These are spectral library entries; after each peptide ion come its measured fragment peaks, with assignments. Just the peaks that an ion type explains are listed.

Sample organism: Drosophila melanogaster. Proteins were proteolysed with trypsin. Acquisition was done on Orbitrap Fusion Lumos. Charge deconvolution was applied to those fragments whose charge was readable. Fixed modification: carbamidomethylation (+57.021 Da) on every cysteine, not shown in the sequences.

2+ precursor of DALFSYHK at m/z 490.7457
[110.071,11] Imm-H,[129.102,44] y1-H2O,[130.087,14] y1-NH3,[136.076,11] Imm-Y,[147.112,24] y1
[159.076,62] a2,[187.071,56] b2,[266.161,23] y2-H2O,[284.171,40] y2,[397.712,19] y6(2+)
[534.268,59] y4,[681.339,100] y5,[794.425,31] y6
Match confidence: 98%